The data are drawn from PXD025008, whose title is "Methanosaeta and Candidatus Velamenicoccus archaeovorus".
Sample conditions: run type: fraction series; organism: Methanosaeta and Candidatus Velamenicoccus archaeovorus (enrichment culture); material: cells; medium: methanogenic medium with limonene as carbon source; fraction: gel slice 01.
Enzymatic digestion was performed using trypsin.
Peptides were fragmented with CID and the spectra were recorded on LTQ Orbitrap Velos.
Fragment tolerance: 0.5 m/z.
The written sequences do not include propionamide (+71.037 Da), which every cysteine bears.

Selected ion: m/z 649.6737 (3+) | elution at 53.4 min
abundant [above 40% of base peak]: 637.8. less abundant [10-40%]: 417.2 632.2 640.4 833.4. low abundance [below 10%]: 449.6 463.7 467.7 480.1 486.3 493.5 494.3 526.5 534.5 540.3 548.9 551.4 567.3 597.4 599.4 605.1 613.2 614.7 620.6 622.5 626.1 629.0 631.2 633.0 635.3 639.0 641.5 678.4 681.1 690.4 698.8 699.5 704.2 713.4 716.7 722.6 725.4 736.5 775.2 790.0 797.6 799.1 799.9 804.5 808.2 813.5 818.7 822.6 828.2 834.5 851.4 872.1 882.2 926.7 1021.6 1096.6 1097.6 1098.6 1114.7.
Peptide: GFVSIAHTLSTPNAAFASR, probability 99%
Modified residues: none
Elemental formula: C87H135N25O26
Theoretical neutral mass: 1946.0010 Da
Precursor error: -0.9 ppm
Share of listed intensity explained: 19%
Cleavages seen: 6 of 18
Order not shown by the fragments: G1-T8, S10-T11, A15-R19
Peak labels: 417.2 -> y8^2, 548.9 -> b11-H2O^2 or y16^3, 551.4 -> y5, 622.5 -> y6, 736.5 -> y7, 813.5 -> b8, 833.4 -> y8, 834.5 -> y8 M+1, 1021.6 -> y10, 1114.7 -> b11